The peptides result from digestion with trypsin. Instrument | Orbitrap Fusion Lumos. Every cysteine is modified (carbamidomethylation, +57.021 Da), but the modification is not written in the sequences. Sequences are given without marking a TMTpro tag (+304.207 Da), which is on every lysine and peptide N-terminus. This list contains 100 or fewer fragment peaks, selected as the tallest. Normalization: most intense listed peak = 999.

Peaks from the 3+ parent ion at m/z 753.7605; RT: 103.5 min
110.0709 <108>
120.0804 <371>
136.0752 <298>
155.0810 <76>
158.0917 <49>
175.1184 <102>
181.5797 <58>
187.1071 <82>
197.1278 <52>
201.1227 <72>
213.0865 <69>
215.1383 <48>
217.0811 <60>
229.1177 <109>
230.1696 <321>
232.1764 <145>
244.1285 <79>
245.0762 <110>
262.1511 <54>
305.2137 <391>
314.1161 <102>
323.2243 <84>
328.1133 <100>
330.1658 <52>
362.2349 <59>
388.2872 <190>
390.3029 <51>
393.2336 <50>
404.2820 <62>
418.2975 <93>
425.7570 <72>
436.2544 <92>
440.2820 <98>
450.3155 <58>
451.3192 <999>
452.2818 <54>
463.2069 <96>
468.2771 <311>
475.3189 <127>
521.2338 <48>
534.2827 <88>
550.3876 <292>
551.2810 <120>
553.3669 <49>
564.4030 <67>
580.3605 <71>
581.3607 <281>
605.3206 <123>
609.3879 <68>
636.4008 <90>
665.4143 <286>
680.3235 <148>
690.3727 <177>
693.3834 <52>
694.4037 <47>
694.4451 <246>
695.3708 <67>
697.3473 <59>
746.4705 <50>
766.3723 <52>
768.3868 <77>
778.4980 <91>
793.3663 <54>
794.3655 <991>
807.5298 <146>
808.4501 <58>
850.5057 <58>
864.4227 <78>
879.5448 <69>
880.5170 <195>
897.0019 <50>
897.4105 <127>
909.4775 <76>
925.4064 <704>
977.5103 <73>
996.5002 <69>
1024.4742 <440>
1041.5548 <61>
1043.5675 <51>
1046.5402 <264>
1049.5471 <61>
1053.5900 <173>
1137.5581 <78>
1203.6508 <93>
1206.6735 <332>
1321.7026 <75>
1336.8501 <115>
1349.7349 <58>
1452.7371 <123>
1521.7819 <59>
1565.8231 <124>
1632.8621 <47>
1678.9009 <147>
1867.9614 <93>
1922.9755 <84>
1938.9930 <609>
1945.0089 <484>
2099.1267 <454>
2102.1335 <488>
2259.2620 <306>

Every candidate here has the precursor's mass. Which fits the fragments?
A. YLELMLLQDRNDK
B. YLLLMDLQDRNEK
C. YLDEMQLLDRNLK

B

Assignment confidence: firm, 99%
Peak annotations: 136.0752 imm Y, 305.2137 tag ion, 425.7570 y4++, 440.2820 a1, 451.3192 y1, 468.2771 b1, 553.3669 a2, 580.3605 y2, 581.3607 b2, 694.4037 y3, 694.4451 b3, 807.5298 b4, 850.5057 y4, 1053.5900 b6, 1206.6735 y7, 1321.7026 y8, 1452.7371 y9, 1565.8231 y10, 1678.9009 y11, 2259.2620 precursor
Likely interfering peptide: MDENMVIDETLDVK/3 at m/z 754.06, with 550.3876 y2, 551.2810 b2, 665.4143 y3, 680.3235 b3, 778.4980 y4, 794.3655 b4, 879.5448 y5, 925.4064 b5, 1024.4742 b6, 1137.5581 b7